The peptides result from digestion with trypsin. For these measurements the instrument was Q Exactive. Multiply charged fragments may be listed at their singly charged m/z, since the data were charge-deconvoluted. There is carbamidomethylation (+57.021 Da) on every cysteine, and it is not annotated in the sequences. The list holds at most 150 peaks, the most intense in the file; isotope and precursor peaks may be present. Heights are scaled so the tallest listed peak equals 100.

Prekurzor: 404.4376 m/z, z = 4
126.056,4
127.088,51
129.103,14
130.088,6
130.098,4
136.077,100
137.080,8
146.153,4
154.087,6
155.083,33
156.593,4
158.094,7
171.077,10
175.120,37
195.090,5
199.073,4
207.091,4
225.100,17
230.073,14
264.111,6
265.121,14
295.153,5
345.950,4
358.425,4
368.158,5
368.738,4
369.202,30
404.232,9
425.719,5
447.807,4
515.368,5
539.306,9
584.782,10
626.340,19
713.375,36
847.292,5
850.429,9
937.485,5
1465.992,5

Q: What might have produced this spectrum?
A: GPYESGSSHSSGLGHR, probability 0.99

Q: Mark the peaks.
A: [(127.088, "a2"), (136.077, "imm. Y"), (137.080, "imm. Y M+1"), (155.083, "b2"), (156.593, "y2^2+"), (158.094, "y1-NH3"), (175.120, "y1"), (195.090, "int(GH)"), (225.100, "int(SH)"), (295.153, "y2-NH3"), (369.202, "y3"), (425.719, "y8^2+"), (539.306, "y5"), (584.782, "y12^2+"), (626.340, "y6"), (713.375, "y7"), (850.429, "y8")]